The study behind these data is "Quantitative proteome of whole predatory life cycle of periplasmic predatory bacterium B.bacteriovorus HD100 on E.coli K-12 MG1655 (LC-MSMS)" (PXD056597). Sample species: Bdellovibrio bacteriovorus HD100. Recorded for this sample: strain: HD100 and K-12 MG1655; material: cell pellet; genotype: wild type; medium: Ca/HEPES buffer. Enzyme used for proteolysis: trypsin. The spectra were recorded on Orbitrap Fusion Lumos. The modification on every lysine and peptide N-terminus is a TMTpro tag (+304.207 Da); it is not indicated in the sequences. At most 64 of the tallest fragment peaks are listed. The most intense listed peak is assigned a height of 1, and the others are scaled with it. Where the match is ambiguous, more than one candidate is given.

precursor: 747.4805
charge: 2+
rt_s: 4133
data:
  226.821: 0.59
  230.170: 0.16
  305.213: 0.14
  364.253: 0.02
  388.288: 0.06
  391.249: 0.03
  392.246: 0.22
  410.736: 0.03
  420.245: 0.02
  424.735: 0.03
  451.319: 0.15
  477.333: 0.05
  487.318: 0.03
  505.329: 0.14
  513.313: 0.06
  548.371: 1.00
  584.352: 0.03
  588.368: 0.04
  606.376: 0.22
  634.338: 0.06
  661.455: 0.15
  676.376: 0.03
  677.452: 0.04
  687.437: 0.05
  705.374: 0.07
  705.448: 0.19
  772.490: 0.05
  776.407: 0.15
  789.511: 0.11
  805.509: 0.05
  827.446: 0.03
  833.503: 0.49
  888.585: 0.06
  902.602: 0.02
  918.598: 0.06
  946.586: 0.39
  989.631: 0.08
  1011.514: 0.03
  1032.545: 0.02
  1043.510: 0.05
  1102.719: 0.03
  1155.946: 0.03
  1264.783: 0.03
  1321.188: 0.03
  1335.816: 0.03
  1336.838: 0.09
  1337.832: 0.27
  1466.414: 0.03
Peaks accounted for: 451.319 -> y1, 548.371 -> y2, 661.455 -> y3, 789.511 -> y4, 888.585 -> y5, 989.631 -> y6, 1102.719 -> y7, 392.246 -> b1, 505.329 -> b2, 606.376 -> b3, 705.448 -> b4, 833.503 -> b5, 946.586 -> b6, 772.490 -> y4-17, 487.318 -> b2-18, 588.368 -> b3-18, 687.437 -> b4-18, 364.253 -> a1, 477.333 -> a2, 677.452 -> a4, 805.509 -> a5, 918.598 -> a6, 305.213 -> intact tag
Top candidate: SITVQLPK
Estimated probability: 99%
Mods: only the fixed ones | Intensity explained: 66% | Bond coverage: 7 of 7 | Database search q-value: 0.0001 | Protein: Segregation and condensation protein A (scpA, Q6MLN1) | Precursor neutral mass: 1492.946 Da | Residues the ladder does not order: none